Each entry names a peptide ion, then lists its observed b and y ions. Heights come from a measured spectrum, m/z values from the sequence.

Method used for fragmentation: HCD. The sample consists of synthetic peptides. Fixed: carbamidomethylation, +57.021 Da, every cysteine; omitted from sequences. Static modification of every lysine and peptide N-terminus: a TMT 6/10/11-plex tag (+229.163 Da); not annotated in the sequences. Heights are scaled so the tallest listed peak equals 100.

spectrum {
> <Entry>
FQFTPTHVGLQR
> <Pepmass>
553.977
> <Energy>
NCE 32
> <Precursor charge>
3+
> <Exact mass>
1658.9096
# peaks
m/z=175.119, I=18 y1
m/z=303.178, I=3 y2
m/z=355.209, I=55 y6^2
m/z=405.733, I=5 y7^2
m/z=416.262, I=6 y3
m/z=454.259, I=33 y8^2
m/z=473.283, I=100 y4
m/z=504.783, I=5 y9^2
m/z=505.297, I=62 b2
m/z=544.790, I=29 b7^2
m/z=572.352, I=90 y5
m/z=594.324, I=11 b8^2
m/z=622.835, I=8 b9^2
m/z=652.366, I=62 b3
m/z=709.410, I=60 y6
m/z=743.406, I=3 b11^2
m/z=753.413, I=79 b4
m/z=810.458, I=25 y7
m/z=907.511, I=78 y8
m/z=951.514, I=45 b6
m/z=1008.559, I=4 y9
}

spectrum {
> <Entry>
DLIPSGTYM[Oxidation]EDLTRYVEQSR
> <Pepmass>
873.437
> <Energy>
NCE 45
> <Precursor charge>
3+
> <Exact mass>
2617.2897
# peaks
m/z=175.119, I=31 y1
m/z=262.151, I=5 y2
m/z=345.197, I=100 b1
m/z=390.210, I=13 y3
m/z=458.281, I=81 b2
m/z=469.246, I=5 y7^2
m/z=519.252, I=6 y4
m/z=519.770, I=2 y8^2
m/z=571.365, I=54 b3
m/z=576.312, I=19 y9^2
m/z=618.321, I=8 y5
m/z=633.826, I=5 y10^2
m/z=698.347, I=2 y11^2
m/z=755.450, I=2 b5
m/z=781.384, I=17 y6
m/z=812.472, I=6 b6
m/z=913.519, I=6 b7
m/z=1151.617, I=1 y9
}

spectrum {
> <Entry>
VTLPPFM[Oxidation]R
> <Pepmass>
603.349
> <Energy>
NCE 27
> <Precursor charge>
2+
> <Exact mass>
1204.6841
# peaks
m/z=175.119, I=42 y1
m/z=329.239, I=74 b1
m/z=430.286, I=29 b2
m/z=543.370, I=100 b3
m/z=640.423, I=7 b4
m/z=663.328, I=56 y5
m/z=776.412, I=8 y6
m/z=877.460, I=39 y7
m/z=884.544, I=17 b6
m/z=1031.580, I=10 b7
}

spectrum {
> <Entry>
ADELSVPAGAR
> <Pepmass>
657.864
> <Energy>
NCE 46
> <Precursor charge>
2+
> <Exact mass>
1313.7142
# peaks
m/z=175.119, I=84 y1
m/z=246.156, I=7 y2
m/z=301.207, I=24 b1
m/z=303.178, I=10 y3
m/z=374.215, I=6 y4
m/z=416.234, I=88 b2
m/z=471.267, I=50 y5
m/z=545.277, I=100 b3
m/z=570.336, I=10 y6
m/z=657.368, I=15 y7
m/z=658.361, I=62 b4
m/z=745.393, I=63 b5
m/z=770.452, I=16 y8
m/z=844.461, I=9 b6
m/z=899.495, I=23 y9
m/z=1014.521, I=4 y10
}